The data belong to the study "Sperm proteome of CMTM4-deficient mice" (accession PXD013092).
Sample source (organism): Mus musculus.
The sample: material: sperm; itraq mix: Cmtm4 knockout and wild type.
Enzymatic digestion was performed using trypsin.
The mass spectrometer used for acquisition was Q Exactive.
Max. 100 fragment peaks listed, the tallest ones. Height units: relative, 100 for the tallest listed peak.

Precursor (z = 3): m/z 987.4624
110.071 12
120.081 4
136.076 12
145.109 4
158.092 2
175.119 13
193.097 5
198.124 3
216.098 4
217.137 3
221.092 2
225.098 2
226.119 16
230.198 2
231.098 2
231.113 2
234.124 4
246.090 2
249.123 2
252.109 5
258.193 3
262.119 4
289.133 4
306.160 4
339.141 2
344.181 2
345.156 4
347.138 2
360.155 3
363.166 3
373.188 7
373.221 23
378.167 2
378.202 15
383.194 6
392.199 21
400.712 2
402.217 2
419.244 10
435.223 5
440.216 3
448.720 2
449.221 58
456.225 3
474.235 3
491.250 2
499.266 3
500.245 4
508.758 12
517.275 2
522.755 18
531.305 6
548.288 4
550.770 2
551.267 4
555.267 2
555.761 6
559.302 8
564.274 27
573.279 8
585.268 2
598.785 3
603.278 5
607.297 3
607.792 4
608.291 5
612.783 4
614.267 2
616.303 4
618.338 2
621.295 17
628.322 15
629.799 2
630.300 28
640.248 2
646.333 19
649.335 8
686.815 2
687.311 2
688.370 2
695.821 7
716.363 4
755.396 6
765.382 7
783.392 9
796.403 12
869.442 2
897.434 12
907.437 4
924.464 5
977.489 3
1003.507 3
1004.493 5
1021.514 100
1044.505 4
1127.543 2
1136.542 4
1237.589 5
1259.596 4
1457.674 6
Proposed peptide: [iTRAQ4plex]-LDWSHNFTNMLGYTDPQFTELMR (99%)
PTMs: an iTRAQ 4-plex tag on the N-terminus; Formula: C130[13C]3H194N33[15N]O39S2; Share of listed intensity explained: 87%; Bond coverage: 21 of 22
Ion assignments: 110.07: imm(H); 120.08: imm(F); 136.08: imm(Y); 145.11: intact tag; 158.09: y1-NH3; 175.12: y1; 193.10: int. GY-CO; 198.12: int. PQ-CO; 216.10: int. TN; 221.09: int. GY; 225.10: int. SH; 226.12: int. PQ; 230.20: a1; 231.10: int. TE; 231.11: int. FT-H2O; 234.12: int. NF-CO; 246.09: int. NM; 249.12: int. FT; 252.11: int. HN; 258.19: b1; 262.12: int. NF; 289.13: y2-NH3; 306.16: y2; 339.14: int. SHN; 344.18: int. TEL; 345.16: int. NFT-H2O; 347.14: int. TNM; 360.16: int. FTE-H2O; 363.17: int. NFT; 373.19: int. PQF; 373.22: b2; 378.17: int. FTE; 383.19: b5-H2O^2+; 392.20: b5^2+; 402.22: y3-NH3; 419.24: y3; 435.22: int. LGYT; 440.22: b6-H2O^2+; 449.22: b6^2+; 474.24: int. PQFT; 491.25: int. FTEL; 522.76: b7^2+; 531.31: a3; 548.29: y4; 559.30: b3; 564.27: b8-H2O^2+; 573.28: b8^2+; 603.28: int. PQFTE; 618.34: a4; 621.30: b9-H2O^2+; 628.32: b4-H2O; 630.30: b9^2+; 646.33: b4; 649.34: y5; 686.82: b10-H2O^2+; 687.31: b10-NH3^2+; 695.82: b10^2+; 716.36: int. PQFTEL; 755.40: a5; 765.38: b5-H2O; 783.39: b5; 796.40: y6; 869.44: a6; 897.43: b6; 907.44: y7-NH3; 924.46: y7; 1003.51: y8-H2O; 1004.49: y8-NH3; 1021.51: y8; 1044.51: b7; 1127.54: b8-H2O; 1136.54: y9; 1237.59: y10; 1259.60: b9; 1457.67: y12